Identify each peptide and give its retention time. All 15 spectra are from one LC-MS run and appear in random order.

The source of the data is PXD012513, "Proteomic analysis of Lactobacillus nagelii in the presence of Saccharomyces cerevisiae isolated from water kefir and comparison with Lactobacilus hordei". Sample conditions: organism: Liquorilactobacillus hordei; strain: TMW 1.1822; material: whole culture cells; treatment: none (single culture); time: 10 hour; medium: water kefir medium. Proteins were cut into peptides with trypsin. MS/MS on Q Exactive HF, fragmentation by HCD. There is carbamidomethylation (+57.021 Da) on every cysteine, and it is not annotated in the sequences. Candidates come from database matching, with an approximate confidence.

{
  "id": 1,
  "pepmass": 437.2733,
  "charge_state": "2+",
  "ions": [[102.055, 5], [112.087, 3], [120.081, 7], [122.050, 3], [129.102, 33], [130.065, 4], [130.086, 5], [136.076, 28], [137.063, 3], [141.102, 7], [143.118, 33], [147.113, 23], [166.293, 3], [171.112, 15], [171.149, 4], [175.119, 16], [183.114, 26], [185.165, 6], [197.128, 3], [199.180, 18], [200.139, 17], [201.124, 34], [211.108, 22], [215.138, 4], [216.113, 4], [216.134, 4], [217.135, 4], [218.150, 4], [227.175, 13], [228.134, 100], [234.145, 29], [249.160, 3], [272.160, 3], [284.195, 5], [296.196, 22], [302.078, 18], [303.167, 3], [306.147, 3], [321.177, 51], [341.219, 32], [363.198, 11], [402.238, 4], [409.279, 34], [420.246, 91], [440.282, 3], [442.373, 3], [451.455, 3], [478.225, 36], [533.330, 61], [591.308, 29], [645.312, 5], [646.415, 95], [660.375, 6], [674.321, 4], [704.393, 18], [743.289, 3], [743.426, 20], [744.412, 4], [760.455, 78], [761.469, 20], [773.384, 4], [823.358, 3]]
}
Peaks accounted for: y1-H2O 129.10, y1-NH3 130.09, y1 147.11, int. LI-CO 199.18, a2 200.14, b2-NH3 211.11, y2-H2O 216.13, int. LI 227.18, b2 228.13, y2 234.15, y3-H2O 303.17, y3 321.18, b3 341.22, y4-H2O 402.24, y4 420.25, y5 533.33, y6 646.42, y7-NH3 743.43, y7 760.46
Rank 1: INLIVSSK
Confidence: 99%
Other contenders: none
Eluted at 59.5 min

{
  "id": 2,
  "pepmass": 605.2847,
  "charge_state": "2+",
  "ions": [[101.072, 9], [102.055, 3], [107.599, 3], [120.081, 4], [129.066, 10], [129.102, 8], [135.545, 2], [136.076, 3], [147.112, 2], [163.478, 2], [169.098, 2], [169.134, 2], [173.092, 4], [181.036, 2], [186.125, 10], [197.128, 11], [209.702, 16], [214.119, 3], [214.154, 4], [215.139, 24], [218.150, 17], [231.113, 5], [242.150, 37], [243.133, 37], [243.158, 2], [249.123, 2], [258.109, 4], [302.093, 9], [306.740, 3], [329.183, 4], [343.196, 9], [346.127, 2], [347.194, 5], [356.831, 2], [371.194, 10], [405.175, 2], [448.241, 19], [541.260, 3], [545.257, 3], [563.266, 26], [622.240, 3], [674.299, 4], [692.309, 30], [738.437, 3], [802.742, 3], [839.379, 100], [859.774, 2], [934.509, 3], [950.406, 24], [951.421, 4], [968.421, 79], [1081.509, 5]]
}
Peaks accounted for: a2 101.07, imm(E) 102.06, imm(F) 120.08, b2 129.07, y1-H2O 129.10, y1 147.11, a3 214.15, int. IE-CO 215.14, y2 218.15, b3 242.15, int. IE 243.13, y3-H2O 329.18, a4 343.20, int. EDT 346.13, y3 347.19, b4 371.19, y4 448.24, y9++ 541.26, y5-H2O 545.26, y5 563.27, y6-H2O 674.30, y6 692.31, y7 839.38, y8-H2O 950.41, y8 968.42, y9 1081.51
Rank 1: GAIEFEDTEAK
Confidence: 99%
Other contenders: none
Eluted at 53.6 min

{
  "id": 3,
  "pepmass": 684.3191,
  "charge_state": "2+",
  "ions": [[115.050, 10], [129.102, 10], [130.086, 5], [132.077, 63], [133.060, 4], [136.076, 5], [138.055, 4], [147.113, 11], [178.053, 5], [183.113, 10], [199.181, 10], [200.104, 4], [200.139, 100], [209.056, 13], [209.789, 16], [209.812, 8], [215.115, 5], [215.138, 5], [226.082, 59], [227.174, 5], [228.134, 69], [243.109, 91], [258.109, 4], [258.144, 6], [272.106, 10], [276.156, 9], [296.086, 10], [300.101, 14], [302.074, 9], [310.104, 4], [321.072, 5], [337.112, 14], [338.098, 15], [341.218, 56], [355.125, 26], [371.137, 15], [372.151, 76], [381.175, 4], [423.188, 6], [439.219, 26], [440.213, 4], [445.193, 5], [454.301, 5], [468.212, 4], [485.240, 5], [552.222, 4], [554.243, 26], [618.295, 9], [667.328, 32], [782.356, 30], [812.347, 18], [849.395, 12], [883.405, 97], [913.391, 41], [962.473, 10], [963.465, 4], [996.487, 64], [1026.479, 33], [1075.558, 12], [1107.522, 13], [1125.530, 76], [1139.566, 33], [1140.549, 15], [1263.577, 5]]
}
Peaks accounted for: y1-H2O 129.10, y1-NH3 130.09, imm(Y) 136.08, y1 147.11, a2 215.12, int. IT 215.14, b2-NH3 226.08, b2 243.11, int. QE 258.11, y2-H2O 258.14, y2 276.16, b3-NH3 355.13, b3 372.15, y3 439.22, int. TDID 445.19, b4-NH3 468.21, b4 485.24, y4 554.24, y10-H2O++ 618.30, y5 667.33, y6 782.36, y7 883.41, y8 996.49, y9-H2O 1107.52, y9 1125.53
Rank 1: NQEITDIDYEK
Confidence: 99%
Other contenders: none
Eluted at 54.3 min

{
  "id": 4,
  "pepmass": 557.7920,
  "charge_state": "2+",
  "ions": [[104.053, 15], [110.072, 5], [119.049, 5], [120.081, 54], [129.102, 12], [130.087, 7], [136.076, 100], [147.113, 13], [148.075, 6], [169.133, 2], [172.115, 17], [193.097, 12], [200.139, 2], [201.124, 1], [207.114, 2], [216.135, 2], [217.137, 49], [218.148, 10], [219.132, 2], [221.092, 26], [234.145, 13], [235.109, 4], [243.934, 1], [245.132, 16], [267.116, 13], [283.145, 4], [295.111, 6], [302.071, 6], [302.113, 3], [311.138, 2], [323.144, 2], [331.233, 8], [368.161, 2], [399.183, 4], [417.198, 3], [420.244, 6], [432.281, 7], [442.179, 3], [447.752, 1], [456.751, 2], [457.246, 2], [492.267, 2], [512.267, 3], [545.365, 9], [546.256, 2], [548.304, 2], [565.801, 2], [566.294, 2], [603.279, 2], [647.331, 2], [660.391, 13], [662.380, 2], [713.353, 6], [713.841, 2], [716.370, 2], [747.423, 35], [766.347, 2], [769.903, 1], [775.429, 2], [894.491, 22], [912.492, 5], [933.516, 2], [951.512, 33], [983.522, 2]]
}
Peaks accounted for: imm(F) 120.08, y1-H2O 129.10, y1-NH3 130.09, imm(Y) 136.08, y1 147.11, a2 193.10, y2-H2O 200.14, y2-NH3 201.12, int. FS-CO 207.11, y2 218.15, b2 221.09, int. FS 235.11, y3 331.23, b3 368.16, int. SDLT 417.20, y4 432.28, y8++ 447.75, y5 545.37, y6 660.39, y7 747.42, y8 894.49, y9 951.51
Rank 1: YGFSDLTIAK
Confidence: 99%
Other contenders: none
Eluted at 80.0 min

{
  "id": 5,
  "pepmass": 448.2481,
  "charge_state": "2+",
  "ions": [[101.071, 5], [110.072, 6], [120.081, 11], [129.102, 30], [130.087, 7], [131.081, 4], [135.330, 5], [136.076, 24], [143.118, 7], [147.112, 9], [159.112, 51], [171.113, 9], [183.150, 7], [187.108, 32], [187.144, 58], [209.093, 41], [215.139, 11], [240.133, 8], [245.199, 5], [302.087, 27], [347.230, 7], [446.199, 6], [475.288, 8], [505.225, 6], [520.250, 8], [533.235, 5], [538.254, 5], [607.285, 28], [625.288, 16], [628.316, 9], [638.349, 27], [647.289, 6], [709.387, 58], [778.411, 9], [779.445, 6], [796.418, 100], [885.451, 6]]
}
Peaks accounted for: imm(Q) 101.07, y1-H2O 129.10, y1-NH3 130.09, imm(Y) 136.08, y1 147.11, a2 159.11, b2 187.11, b3-H2O 240.13, y3 347.23, y4 475.29, y5 638.35, y6 709.39, y7-H2O 778.41, y7 796.42
Rank 1: VSAYQTVK
Confidence: 99%
Other contenders: none
Eluted at 30.6 min

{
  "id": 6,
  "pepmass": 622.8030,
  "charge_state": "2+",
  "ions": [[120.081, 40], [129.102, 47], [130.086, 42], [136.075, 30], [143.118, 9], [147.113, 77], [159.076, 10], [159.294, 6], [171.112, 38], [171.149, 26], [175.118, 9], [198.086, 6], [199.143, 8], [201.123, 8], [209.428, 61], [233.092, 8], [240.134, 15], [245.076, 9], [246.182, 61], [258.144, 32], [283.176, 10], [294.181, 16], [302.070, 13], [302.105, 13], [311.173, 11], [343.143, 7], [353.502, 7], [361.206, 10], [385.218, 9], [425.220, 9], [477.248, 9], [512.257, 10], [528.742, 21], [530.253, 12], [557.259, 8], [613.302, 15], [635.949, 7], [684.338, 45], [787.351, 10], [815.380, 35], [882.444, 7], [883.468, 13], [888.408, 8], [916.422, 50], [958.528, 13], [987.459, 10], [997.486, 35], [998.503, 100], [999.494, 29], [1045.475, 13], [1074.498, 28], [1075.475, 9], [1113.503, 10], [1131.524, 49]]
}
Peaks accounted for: imm(F) 120.08, y1-H2O 129.10, y1-NH3 130.09, a2 143.12, y1 147.11, int. SA 159.08, b2 171.11, b3-H2O 240.13, b3 258.14, y2 294.18, b4-H2O 311.17, y3 425.22, y4 512.26, y10-H2O++ 528.74, y11-H2O++ 557.26, y5 613.30, y6 684.34, y7 815.38, y8 916.42, y9 987.46, y10 1074.50, y11-H2O 1113.50, y11 1131.52
Rank 1: IGSATMATSMFK
Confidence: 99%
Other contenders: none
Eluted at 73.5 min

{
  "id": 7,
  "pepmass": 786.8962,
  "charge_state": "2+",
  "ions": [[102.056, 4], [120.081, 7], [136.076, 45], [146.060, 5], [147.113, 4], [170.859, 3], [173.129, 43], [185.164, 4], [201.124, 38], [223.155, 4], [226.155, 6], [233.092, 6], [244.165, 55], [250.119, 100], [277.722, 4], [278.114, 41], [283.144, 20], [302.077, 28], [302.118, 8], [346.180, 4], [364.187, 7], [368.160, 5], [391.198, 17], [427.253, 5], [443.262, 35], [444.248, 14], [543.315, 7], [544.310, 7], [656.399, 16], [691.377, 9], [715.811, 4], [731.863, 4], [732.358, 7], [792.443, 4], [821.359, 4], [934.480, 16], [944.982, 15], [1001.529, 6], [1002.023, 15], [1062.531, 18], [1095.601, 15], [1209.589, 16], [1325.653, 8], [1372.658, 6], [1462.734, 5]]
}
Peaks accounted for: imm(F) 120.08, imm(Y) 136.08, y1 147.11, a2 173.13, b2 201.12, b3-H2O 346.18, b3 364.19, int. YFG 368.16, y4 443.26, y5 544.31, y6 691.38, y8 934.48, y10 1062.53, y12 1372.66
Rank 1: TVYFGAGWFTPAQK
Confidence: 99%
Other contenders: none
Eluted at 98.8 min

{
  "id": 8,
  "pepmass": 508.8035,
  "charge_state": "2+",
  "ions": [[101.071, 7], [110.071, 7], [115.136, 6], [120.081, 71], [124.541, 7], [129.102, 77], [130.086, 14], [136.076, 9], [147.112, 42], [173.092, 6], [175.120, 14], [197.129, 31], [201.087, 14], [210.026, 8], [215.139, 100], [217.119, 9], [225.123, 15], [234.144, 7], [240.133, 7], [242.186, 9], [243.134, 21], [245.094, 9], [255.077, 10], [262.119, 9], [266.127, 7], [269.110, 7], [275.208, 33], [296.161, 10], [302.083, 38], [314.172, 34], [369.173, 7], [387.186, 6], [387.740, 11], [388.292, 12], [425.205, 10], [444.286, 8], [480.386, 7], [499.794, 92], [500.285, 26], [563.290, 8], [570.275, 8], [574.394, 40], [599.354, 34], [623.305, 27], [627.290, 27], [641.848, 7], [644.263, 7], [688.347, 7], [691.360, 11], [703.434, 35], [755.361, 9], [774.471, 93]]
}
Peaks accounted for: y1-H2O 129.10, y1-NH3 130.09, y1 147.11, int. AE-CO 173.09, int. AE 201.09, a2 215.14, b2-H2O 225.12, int. IK 242.19, b2 243.13, y2 275.21, b3-H2O 296.16, b3 314.17, int. AESV 387.19, y7++ 387.74, y3 388.29, b4-H2O 425.21, y8++ 444.29, p-H2O++ 499.79, p-NH3++ 500.29, y5 574.39, y6 703.43, y7 774.47
Rank 1: ELAESVIKK
Confidence: 99%
Other contenders: none
Eluted at 38.7 min

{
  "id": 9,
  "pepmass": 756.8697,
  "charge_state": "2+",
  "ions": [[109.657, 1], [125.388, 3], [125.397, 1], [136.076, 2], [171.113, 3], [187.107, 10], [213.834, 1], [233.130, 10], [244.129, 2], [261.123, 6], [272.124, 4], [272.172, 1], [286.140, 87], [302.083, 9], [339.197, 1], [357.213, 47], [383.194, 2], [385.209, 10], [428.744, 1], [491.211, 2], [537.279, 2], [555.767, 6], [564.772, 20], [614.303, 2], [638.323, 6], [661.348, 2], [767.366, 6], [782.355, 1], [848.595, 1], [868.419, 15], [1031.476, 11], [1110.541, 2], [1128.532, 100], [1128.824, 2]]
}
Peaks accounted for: imm(Y) 136.08, b2 171.11, int. PY-CO 233.13, int. PY 261.12, int. GDV 272.12, b3 286.14, a4 357.21, b4 385.21, int. PYTE 491.21, y4 537.28, y9-H2O++ 555.77, y9++ 564.77, y10++ 614.30, y5 638.32, y6 767.37, y7 868.42, y8 1031.48, y9 1128.53
Rank 1: LGDVPYTETFQSR
Confidence: 99%
Other contenders: none
Eluted at 70.4 min

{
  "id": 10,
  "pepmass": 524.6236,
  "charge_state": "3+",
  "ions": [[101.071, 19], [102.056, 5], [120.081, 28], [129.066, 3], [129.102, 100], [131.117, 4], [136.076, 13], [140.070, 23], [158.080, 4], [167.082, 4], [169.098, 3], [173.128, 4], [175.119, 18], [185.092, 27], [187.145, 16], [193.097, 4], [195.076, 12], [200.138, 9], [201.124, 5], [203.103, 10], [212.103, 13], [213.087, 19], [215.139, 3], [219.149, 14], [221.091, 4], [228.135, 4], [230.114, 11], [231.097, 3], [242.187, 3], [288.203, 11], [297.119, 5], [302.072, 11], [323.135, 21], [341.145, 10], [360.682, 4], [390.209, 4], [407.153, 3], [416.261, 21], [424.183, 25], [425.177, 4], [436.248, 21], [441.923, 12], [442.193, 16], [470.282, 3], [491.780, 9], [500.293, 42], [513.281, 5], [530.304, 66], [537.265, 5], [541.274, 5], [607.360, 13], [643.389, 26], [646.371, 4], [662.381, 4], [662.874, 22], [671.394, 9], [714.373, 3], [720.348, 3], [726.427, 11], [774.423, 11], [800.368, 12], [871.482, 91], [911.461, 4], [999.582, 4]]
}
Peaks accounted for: imm(Q) 101.07, a1 102.06, y1 175.12, int. TI-CO 187.15, int. IN-CO 200.14, a2 203.10, int. TQ-H2O 212.10, b2-H2O 213.09, int. TI 215.14, int. IN 228.14, int. TQ 230.11, b2 231.10, int. IK 242.19, y2 288.20, b3-H2O 341.15, y3 416.26, y7++ 436.25, b4-H2O 442.19, int. IKPM 470.28, y8-NH3++ 491.78, y8++ 500.29, y4-NH3 513.28, y4 530.30, y10++ 607.36, y5 643.39, y11-H2O++ 662.38, y11-NH3++ 662.87, y11++ 671.39, y6 774.42, y7 871.48, b8-H2O 911.46, y8 999.58
Rank 1: ETQTIKPMINQIR
Confidence: 99%
Other contenders: none
Eluted at 58.1 min

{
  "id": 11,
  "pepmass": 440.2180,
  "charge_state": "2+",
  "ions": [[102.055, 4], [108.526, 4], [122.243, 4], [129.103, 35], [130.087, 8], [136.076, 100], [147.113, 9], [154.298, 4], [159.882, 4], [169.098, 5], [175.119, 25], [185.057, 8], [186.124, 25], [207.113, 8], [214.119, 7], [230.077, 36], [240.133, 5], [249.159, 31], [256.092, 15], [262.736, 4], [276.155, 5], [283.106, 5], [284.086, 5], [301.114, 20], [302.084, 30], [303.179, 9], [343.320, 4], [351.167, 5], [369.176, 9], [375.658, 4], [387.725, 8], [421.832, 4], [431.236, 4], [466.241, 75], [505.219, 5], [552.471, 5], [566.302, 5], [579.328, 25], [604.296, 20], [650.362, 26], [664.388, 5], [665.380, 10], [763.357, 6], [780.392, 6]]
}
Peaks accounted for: imm(Y) 136.08, y1 175.12, b2 230.08, b3-H2O 283.11, b3-NH3 284.09, b3 301.11, y2 303.18, y3 466.24, y4 579.33, y5 650.36
Rank 1: DNALYQR
Confidence: 99%
Other contenders: none
Eluted at 33.1 min

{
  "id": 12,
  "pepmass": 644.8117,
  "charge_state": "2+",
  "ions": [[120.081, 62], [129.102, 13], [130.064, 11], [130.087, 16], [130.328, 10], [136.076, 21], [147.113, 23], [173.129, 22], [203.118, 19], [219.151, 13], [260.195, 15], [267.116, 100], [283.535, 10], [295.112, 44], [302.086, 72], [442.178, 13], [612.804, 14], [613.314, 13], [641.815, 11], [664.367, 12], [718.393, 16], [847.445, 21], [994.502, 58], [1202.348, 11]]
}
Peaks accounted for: imm(F) 120.08, y1-H2O 129.10, y1-NH3 130.09, y1 147.11, y2 260.20, a2 267.12, b2 295.11, b3 442.18, y6 718.39, y7 847.45, y8 994.50
Rank 1: M[+15.9949]FFEESELLK
Confidence: 99%
Other contenders: none
Eluted at 85.6 min

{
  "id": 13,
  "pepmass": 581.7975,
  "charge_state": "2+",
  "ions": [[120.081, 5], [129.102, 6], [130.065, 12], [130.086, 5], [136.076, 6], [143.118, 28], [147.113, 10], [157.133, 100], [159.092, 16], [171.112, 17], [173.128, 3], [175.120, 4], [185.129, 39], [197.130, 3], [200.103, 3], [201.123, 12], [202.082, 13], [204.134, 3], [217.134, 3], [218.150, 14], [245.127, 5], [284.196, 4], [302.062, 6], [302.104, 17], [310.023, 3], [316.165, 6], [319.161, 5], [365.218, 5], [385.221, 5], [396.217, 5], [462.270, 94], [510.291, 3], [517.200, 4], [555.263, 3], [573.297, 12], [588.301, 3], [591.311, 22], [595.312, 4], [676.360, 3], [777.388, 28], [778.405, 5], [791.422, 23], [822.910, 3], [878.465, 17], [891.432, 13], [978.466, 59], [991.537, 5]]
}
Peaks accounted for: imm(F) 120.08, y1-H2O 129.10, y1-NH3 130.09, y1 147.11, a2 157.13, imm(W) 159.09, b2 185.13, y2-NH3 201.12, int. SN 202.08, int. PF-CO 217.13, y2 218.15, int. PF 245.13, int. PFA 316.17, y3 365.22, y4 462.27, int. SNWE 517.20, y5-H2O 573.30, y5 591.31, y6 777.39, y7 891.43, y8 978.47
Rank 1: ALSNWEPFAK
Confidence: 99%
Other contenders: none
Eluted at 82.4 min

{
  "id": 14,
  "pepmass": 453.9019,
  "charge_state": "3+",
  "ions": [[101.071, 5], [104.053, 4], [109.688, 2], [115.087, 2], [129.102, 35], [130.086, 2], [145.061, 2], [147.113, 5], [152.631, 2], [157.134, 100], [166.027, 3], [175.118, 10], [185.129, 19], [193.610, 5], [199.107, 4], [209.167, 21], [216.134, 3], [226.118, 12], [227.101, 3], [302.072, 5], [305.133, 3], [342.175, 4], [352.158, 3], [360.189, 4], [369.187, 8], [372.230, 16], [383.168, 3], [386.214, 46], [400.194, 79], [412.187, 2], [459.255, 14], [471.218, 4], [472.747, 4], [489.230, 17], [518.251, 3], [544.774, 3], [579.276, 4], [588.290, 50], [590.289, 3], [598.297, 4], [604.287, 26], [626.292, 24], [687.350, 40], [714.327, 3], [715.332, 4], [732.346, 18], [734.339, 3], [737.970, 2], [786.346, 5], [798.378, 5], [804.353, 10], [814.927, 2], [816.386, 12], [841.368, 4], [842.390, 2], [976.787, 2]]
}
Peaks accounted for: imm(Q) 101.07, imm(M) 104.05, y1-H2O 129.10, y1-NH3 130.09, int. SG 145.06, y1 147.11, a2 157.13, b2 185.13, int. EP-CO 199.11, int. SK 216.13, int. PQ 226.12, int. EP 227.10, int. SGSK 360.19, y4 459.26, y8++ 472.75, y10++ 544.77, y11++ 588.29, b12-H2O++ 598.30, y6 687.35, y7-H2O 798.38, y7 816.39
Rank 1: AISGSKEPMSPQK
Confidence: 99%
Other contenders: none
Eluted at 26.2 min

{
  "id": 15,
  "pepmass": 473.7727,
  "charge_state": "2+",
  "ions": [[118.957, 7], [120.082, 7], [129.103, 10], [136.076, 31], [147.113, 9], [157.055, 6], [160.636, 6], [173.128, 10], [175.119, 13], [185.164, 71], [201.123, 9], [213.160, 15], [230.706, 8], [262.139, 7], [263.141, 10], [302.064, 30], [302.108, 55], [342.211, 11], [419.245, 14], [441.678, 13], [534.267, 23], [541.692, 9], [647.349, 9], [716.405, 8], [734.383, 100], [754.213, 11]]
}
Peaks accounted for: int. LS-CO 173.13, y1 175.12, a2 185.16, int. LS 201.12, b2 213.16, y3 419.25, y4 534.27, y5 647.35, y6 734.38
Rank 1: VLSIDLMR
Confidence: 99%
Other contenders: none
Eluted at 83.8 min